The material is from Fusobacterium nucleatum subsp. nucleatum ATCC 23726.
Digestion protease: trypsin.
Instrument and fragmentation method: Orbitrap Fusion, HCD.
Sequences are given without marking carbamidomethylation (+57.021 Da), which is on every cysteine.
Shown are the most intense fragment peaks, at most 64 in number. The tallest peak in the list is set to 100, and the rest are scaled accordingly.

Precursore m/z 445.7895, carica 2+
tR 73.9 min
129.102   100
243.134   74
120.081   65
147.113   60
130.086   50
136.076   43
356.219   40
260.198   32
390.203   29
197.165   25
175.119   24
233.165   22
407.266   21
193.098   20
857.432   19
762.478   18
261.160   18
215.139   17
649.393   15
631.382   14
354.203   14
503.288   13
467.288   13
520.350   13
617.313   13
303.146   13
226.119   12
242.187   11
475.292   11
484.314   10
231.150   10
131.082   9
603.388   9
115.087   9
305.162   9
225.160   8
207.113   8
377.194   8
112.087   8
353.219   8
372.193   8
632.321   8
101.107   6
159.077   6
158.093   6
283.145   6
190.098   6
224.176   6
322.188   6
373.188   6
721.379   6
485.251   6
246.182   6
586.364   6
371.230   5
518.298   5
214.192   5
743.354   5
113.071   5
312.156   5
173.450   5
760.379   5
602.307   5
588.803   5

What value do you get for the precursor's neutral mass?
M = (m/z − 1.00728) × 2 = 889.564 Da.

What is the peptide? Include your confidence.
#1 KLELFIK	99%

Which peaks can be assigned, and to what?
- 147.113: y1 +K
- 260.198: y2 +I
- 407.266: y3 +F
- 520.350: y4 +L
- 649.393: y5 +E
- 762.478: y6 +L
- 242.187: b2 +KL
- 371.230: b3 +E
- 484.314: b4 +L
- 631.382: b5 +F
- 129.102: y1-H2O
- 130.086: y1-NH3
- 224.176: b2-H2O
- 225.160: b2-NH3
- 353.219: b3-H2O
- 354.203: b3-NH3
- 467.288: b4-NH3
- 101.107: a1
- 214.192: a2
- 603.388: a5
- 356.219: int LEL
- 372.193: int ELF-H2O
- 390.203: int ELF
- 503.288: int LELF
- 120.081: immonium F

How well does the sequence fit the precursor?
Taking 445.7891 as the calculated m/z, the error equals +0.8 ppm.

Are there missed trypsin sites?
The number of missed sites is 1: after K1.

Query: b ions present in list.
b2, b3, b4 and b5.